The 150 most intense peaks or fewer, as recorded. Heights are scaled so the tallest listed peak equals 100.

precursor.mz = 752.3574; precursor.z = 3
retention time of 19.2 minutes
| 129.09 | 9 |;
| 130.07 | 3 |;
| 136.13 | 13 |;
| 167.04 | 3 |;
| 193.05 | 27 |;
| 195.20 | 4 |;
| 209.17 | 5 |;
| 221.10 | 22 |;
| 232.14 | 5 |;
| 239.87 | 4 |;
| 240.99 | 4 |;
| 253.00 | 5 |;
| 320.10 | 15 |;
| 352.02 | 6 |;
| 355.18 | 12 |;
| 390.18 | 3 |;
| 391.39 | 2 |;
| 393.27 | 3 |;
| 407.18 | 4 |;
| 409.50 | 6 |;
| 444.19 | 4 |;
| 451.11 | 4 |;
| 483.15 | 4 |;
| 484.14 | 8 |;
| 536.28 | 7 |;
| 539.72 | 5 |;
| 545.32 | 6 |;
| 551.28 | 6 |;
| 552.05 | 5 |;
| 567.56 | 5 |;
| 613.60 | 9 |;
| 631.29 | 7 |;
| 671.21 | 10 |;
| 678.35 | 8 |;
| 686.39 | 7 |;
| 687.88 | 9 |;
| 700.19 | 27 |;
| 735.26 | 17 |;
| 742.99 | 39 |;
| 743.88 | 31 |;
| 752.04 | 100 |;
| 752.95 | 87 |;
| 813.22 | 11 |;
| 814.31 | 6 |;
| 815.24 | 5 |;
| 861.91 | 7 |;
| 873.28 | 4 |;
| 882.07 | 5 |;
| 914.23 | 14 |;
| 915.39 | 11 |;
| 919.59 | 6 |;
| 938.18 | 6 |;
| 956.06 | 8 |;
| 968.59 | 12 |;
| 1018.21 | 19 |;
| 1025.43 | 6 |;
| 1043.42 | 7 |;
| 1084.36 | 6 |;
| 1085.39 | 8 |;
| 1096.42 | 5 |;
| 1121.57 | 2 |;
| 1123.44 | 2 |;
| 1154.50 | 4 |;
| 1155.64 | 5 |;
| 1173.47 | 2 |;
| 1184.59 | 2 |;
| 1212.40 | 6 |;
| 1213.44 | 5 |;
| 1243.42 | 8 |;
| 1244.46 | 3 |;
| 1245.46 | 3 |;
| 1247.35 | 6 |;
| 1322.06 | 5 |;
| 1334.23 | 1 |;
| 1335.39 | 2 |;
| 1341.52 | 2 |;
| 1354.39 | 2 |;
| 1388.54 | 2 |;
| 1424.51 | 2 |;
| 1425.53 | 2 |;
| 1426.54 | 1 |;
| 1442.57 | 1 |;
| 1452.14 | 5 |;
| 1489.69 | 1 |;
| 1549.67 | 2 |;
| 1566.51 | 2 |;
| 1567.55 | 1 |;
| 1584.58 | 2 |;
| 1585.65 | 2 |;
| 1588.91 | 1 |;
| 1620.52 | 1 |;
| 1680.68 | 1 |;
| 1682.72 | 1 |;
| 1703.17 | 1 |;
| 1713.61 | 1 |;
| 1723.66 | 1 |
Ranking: {"GYVVDHPTSQQETISEEHAK": "99%"}
Modified residues: none; Molecular formula: C96H147N27O36; Monoisotopic mass: 2254.0502 Da; Error: +0.1 ppm; Observed mass: 2254.050 Da; Order not shown by the fragments: G1-Y2, V4-D5, P7-Q10, S15-E16, H18-K20
Annotation: y3 (355.18) | y4 (484.14) | y6 (700.19) | y7 (813.22) | y7^2+ (407.18) | y8 (914.23) | y9 (1043.42) | y14 (1584.58) | y15^2+ (861.91) | y17^2+ (968.59) | y18^2+ (1018.21) | b2 (221.10) | b3 (320.10) | b10 (1084.36) | b11 (1212.40) | b12 (1341.52) | b13 (1442.57) | y1-H2O (129.09) | y9-H2O (1025.43) | y13-H2O^2+ (735.26) | b13-H2O (1424.51) | a2 (193.05) | b6 or b12^2+ (671.21) | Y immonium (136.13) | y7 isotope (814.31) | b11 isotope (1213.44) | y14 isotope (1585.65)

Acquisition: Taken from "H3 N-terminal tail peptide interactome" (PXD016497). The sample analysed here came from Xenopus laevis. Conditions of this sample: material: egg extract; extract: biotinylated H3.3 N-terminal tail peptide pull-down, streptavidin beads. Digested with trypsin. The fragmentation method was HCD, and the measurements were made on Orbitrap Fusion. Low-resolution MS/MS; allow 0.5 m/z on fragment masses.